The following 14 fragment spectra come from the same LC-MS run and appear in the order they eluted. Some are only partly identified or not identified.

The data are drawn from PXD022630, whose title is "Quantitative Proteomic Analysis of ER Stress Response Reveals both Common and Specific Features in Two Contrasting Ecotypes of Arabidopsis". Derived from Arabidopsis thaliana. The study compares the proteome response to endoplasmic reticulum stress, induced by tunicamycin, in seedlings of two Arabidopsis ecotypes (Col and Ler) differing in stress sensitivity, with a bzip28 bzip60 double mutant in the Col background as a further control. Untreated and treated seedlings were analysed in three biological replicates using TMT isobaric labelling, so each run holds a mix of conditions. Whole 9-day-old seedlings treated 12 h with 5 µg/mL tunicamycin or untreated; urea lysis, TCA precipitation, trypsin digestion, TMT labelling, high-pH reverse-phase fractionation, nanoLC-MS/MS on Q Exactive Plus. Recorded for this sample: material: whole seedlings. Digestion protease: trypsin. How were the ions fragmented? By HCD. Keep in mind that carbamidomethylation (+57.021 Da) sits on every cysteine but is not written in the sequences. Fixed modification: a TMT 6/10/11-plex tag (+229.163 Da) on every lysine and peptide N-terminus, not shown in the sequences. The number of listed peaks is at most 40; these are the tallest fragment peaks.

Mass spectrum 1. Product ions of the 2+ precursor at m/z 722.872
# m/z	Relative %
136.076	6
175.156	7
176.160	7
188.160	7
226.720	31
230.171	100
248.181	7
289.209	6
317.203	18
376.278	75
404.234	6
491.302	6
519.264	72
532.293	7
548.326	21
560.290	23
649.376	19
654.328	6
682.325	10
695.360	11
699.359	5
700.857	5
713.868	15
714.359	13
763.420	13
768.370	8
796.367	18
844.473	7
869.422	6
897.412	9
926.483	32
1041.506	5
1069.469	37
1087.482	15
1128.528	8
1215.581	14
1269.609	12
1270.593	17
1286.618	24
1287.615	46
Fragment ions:
y1 376.28
y2 491.30
y3 548.33
y4 649.38
y5 763.42
y6 926.48
y7 1041.51
y8 1128.53
b1 317.20
b2 404.23
b3 519.26
b4 682.33
b5 796.37
b6 897.41
b8 1069.47
a1 289.21
a4 654.33
a5 768.37
a6 869.42
prec-H2O++ 713.87
prec-NH3++ 714.36
imm(Y) 136.08
tag ion 230.17
Ranked matches: {"SSDYNTGDK": "90%"}

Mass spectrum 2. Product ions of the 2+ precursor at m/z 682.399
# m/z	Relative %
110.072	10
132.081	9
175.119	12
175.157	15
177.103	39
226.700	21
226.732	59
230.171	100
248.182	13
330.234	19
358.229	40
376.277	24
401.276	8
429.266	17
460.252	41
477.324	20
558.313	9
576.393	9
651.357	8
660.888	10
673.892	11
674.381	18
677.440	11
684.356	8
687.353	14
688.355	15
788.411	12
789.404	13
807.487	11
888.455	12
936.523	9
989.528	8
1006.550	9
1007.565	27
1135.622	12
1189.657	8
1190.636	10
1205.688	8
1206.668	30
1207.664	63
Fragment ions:
y1 376.28
y2 477.32
y3 576.39
y4 677.44
b1 358.23
b2 429.27
b3 558.31
b4 687.35
y7-NH3 989.53
a1 330.23
a2 401.28
tag ion 230.17
Ranked matches: {"QAEETVTK": "99%"}

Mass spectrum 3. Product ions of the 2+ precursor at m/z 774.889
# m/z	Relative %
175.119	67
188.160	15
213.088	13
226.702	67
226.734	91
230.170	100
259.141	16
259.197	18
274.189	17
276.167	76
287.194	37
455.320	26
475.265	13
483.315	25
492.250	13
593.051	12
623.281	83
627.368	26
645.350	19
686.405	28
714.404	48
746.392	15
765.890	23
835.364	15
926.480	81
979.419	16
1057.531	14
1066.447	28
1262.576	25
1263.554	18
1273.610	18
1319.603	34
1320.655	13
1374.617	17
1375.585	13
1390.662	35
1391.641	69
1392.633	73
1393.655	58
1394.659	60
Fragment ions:
y1 175.12
y2 276.17
y4 492.25
y5 623.28
y7 835.36
y9 979.42
y10 1066.45
y12 1262.58
b1 287.19
b3 483.32
b5 627.37
b6 714.40
b8 926.48
b9 1057.53
b11 1273.61
b12 1374.62
y2-NH3 259.14
a1 259.20
a3 455.32
a6 686.41
prec-H2O++ 765.89
int(PD) 213.09
tag ion 230.17
Ranked matches: {"GPVSGSPDMSETR": "99%"}

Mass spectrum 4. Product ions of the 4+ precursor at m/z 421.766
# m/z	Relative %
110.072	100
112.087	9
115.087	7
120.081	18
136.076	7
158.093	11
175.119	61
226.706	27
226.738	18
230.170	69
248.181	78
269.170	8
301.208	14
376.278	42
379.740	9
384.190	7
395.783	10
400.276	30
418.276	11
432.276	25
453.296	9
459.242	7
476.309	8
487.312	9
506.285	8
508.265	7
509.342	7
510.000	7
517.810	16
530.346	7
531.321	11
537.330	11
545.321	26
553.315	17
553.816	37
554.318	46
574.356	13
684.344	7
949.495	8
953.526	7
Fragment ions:
y1 376.28
y3++ 395.78
y4++ 453.30
y5++ 517.81
y6++ 574.36
b1 301.21
b2 400.28
b3 537.33
b3++ 269.17
a3 509.34
imm(H) 110.07
tag ion 230.17
Ranked matches: {"AVHLEDGKK": "99%"}

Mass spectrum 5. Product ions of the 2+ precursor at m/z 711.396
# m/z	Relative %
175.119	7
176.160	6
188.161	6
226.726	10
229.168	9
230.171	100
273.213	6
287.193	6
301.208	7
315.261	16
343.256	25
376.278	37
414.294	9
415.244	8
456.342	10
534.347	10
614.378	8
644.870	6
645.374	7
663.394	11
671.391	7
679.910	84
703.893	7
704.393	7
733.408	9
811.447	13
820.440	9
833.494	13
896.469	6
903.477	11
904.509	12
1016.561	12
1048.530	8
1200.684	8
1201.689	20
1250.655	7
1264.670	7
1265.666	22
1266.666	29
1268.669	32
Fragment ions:
y1 376.28
b1 301.21
b2 414.29
a1 273.21
tag ion 230.17
Ranked matches: {"ALMEGEEGK": "90%"}

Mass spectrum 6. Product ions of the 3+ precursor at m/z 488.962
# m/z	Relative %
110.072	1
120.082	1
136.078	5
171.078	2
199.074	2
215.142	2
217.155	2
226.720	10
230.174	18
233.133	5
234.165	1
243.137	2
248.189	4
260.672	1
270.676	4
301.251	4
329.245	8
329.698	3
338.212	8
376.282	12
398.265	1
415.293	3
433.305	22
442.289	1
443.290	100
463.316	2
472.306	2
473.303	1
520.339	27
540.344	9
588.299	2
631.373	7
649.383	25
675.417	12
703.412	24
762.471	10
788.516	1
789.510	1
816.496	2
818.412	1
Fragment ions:
y1 376.28
y2 433.31
y2++ 217.16
y3 520.34
y3++ 260.67
y4 649.38
y5 762.47
b1 329.25
b2 443.29
b3 540.34
b4 703.41
b5 816.50
y4-H2O 631.37
a1 301.25
a2 415.29
a4 675.42
int(IE-CO) 215.14
int(IE) 243.14
imm(Y) 136.08
tag ion 230.17
Ranked matches: {"VNPYIESGK": "99%"}

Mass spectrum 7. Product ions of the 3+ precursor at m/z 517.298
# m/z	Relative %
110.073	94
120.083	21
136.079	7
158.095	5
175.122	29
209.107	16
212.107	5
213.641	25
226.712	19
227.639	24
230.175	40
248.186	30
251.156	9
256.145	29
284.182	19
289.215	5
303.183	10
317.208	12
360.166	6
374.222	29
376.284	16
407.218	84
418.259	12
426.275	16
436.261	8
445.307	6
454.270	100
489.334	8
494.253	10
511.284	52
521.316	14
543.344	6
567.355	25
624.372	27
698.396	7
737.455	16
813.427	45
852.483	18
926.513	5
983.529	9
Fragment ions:
y1 175.12
y2 303.18
y3 374.22
y4 511.28
y4++ 256.15
y5 624.37
y6 737.46
y7 852.48
y8 983.53
b1 317.21
b2 454.27
b2++ 227.64
b3 567.36
b3++ 284.18
b4 698.40
b5 813.43
b5++ 407.22
b6 926.51
y1-NH3 158.10
y4-NH3 494.25
b2-H2O 436.26
a1 289.22
a2 426.28
int(HA) 209.11
int(HL) 251.16
int(LMD) 360.17
imm(H) 110.07
tag ion 230.18
Ranked matches: {"SHLMDLLHAQR": "99%"}

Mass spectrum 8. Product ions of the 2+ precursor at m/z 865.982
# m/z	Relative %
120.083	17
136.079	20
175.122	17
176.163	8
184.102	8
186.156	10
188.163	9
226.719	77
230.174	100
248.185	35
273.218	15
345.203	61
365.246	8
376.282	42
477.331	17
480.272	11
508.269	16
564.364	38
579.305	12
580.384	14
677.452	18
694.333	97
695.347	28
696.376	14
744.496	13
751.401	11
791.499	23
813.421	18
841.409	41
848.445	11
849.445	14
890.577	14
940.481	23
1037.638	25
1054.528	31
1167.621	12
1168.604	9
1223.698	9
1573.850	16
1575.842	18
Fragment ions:
y1 376.28
y2 477.33
y3 564.36
y4 677.45
y5 791.50
y6 890.58
y7 1037.64
y9 1223.70
b1 345.20
b2 508.27
b3 579.31
b4 694.33
b5 841.41
b6 940.48
b7 1054.53
b8 1167.62
a2 480.27
a5 813.42
imm(F) 120.08
imm(Y) 136.08
tag ion 230.17
b4 iso1 695.35
b8 iso1 1168.60
Ranked matches: {"DYADFVNLSTK": "99%"}

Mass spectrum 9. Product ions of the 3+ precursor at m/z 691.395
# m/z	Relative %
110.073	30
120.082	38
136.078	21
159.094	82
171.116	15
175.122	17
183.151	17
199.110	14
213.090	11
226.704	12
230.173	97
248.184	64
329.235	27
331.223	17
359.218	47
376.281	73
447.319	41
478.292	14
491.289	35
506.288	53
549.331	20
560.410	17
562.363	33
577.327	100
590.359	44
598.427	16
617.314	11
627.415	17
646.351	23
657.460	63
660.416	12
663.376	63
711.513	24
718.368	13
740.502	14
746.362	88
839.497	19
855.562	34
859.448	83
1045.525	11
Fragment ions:
y1 376.28
y2 447.32
y3 560.41
y4 657.46
y4++ 329.24
y6 855.56
b4 617.31
b5 746.36
b6 859.45
b7 1045.53
y5-H2O 740.50
a5 718.37
imm(W) 159.09
tag ion 230.17
Ranked matches: {"DANSELWATPTPLAK": "50%", "DANSEIWATPTPLAK": "50%"}
The sequence fits with Ile and with Leu.

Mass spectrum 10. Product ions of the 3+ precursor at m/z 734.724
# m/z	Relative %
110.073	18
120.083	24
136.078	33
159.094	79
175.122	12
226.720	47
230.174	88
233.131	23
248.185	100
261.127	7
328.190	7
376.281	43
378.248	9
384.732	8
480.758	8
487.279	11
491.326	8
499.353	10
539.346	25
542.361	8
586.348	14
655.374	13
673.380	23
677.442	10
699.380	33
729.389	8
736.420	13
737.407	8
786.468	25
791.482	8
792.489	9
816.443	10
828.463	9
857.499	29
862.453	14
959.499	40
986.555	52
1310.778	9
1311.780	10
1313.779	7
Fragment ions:
y1 376.28
y2 539.35
y3 699.38
y4 862.45
y5 959.50
b2 487.28
b3 586.35
b4 673.38
b5 786.47
b6 857.50
b7 986.56
b4-H2O 655.37
int(PY-CO) 233.13
int(PY) 261.13
imm(Y) 136.08
imm(W) 159.09
tag ion 230.17
Ranked matches: {"EQVSLAEWAPYCYK": "99%"}

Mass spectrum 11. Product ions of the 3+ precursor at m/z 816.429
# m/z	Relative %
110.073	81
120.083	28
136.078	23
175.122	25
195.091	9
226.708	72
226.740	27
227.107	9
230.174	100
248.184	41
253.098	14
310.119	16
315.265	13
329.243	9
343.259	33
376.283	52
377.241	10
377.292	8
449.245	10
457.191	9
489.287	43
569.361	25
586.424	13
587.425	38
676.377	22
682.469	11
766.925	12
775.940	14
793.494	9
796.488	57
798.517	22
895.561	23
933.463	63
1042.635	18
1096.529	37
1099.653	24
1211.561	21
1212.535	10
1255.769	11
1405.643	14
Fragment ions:
y1 175.12
y5 489.29
y9 933.46
y10 1096.53
y11 1211.56
y13 1405.64
b1 343.26
b3 569.36
b5 796.49
b6 895.56
b7 1042.64
b8 1099.65
b10++ 676.38
a1 315.27
int(GH) 195.09
int(PE) 227.11
int(HD) 253.10
int(GHD) 310.12
int(FGHD) 457.19
imm(H) 110.07
imm(F) 120.08
imm(Y) 136.08
tag ion 230.17
Ranked matches: {"LPELNVFGHDYPTMDGSAVR": "99%"}

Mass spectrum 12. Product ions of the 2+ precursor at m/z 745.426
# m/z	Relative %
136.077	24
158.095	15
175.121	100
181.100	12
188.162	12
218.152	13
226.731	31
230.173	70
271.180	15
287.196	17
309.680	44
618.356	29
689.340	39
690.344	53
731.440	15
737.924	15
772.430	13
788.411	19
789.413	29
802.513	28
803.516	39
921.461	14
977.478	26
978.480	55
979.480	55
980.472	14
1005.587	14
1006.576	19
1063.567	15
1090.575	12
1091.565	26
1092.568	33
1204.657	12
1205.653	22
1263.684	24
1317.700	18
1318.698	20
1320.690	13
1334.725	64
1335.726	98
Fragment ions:
y1 175.12
b1 287.20
b5 689.34
b6 788.41
y1-NH3 158.10
y2-NH3 271.18
tag ion 230.17
Ranked matches: {"GAESDVMGLLLR": "90%"}

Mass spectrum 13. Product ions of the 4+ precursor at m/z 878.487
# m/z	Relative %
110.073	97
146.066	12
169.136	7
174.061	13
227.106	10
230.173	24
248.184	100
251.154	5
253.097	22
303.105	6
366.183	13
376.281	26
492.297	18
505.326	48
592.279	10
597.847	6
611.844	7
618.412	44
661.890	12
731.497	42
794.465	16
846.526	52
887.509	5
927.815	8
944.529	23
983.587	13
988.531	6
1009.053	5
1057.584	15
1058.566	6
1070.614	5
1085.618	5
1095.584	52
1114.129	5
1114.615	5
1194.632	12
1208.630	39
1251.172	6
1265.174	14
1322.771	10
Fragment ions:
y1 376.28
y2 505.33
y10++ 794.47
y11++ 887.51
imm(H) 110.07
tag ion 230.17
Ranked matches: {"ILLENGQSHLFQQWPELGVDDKEK": "60%"}

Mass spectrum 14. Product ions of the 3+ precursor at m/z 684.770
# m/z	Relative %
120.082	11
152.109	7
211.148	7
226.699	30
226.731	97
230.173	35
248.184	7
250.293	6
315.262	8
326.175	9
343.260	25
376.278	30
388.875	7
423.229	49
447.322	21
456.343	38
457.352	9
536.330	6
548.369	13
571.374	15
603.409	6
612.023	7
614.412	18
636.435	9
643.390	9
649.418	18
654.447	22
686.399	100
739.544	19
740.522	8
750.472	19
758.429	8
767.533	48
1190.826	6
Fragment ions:
y1 376.28
y2 447.32
y3 548.37
y4 649.42
y5 750.47
y10++ 643.39
b1 343.26
b2 456.34
b4 654.45
b5 767.53
b4-H2O 636.44
a1 315.26
a5 739.54
int(PLD) 326.18
int(PPLD) 423.23
tag ion 230.17
b2 iso1 457.35
Ranked matches: {"LIPTLPPLDITTTAK": "99%"}